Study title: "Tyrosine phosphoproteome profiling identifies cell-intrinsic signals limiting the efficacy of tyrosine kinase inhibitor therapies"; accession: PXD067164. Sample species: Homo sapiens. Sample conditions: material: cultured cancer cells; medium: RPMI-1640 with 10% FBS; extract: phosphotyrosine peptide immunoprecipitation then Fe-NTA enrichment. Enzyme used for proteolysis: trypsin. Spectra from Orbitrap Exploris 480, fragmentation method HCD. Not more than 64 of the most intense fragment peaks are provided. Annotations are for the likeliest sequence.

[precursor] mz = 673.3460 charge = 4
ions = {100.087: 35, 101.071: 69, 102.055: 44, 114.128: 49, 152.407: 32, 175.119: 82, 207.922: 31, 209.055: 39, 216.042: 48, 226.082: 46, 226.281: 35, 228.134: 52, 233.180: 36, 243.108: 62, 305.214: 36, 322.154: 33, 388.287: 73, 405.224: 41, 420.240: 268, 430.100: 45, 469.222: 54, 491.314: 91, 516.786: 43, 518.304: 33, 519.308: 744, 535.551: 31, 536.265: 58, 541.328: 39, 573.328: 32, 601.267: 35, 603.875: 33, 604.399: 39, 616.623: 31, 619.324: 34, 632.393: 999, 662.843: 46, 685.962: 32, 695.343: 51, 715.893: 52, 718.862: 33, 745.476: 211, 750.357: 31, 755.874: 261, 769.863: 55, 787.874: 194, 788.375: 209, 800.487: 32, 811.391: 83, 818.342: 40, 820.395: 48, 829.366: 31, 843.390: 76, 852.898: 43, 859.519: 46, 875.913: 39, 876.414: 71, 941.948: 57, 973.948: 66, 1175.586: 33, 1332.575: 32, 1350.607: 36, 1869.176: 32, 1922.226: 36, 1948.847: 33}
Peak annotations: 175.119 y1, 322.154 y2, 469.222 y3, 516.786 y5 2+, 573.328 y6 2+, 787.874 y9 2+, 420.240 b1, 519.308 b2, 632.393 b3, 745.476 b4, 859.519 b5, 405.224 y3-CH4SO, 536.265 y4-CH4SO, 541.328 y6-CH4SO 2+, 750.357 y8-H2O 2+, 755.874 y9-CH4SO 2+, 843.390 y10-H2O 2+, 491.314 a2, 604.399 a3, 228.134 int(IN), 243.108 int(NQ), 430.100 int(GEY(+79.97)), 101.071 imm. Q, 102.055 imm. E, 216.042 imm. Y(ph), 305.214 intact tag, 788.375 y9 2+ isotope
Sequence: (+304.21)-DVIINQEGEY(+79.97)IK(+304.21)MFM(+15.99)R
Probability: 0.98
PTMs: a TMTpro tag on the N-terminus, phosphorylation on Y10, a TMTpro tag on K12 and oxidation on M15
Chemical formula: C104[13C]14H191N24[15N]4O36PS2
Mass error: +1.6 ppm
Matched intensity: 72%
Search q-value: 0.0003
Order not shown by the fragments: Q6-E7, G8-Y10, K12-M13